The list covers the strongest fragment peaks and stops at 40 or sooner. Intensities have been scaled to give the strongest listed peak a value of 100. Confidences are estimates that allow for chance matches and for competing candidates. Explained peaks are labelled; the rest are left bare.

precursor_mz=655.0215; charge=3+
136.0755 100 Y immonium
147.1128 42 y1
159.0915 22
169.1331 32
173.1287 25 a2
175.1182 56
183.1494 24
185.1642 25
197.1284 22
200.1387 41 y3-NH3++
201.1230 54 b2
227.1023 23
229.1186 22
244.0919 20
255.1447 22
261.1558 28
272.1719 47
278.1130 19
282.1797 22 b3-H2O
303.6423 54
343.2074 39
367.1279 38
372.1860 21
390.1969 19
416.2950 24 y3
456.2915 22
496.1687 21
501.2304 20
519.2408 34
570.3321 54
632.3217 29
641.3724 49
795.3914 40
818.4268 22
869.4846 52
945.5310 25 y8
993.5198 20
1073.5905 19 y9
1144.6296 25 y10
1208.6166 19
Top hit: LSVLYNEAQEELSALRK [high, 90%]
Backbone bonds with an ion: 6 of 16
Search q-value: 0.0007
Organism: Homo sapiens
Measured neutral mass: 1962.043 Da
Residues whose order the peaks leave open: L1-S2, V3-E7, E10-A14, L15-R16

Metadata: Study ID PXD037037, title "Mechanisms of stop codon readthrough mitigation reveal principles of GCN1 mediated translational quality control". Species in the dataset: Caenorhabditis elegans and Homo sapiens. Enzyme used for proteolysis: trypsin. Instrument used: Q Exactive HF. Fragmentation used: HCD.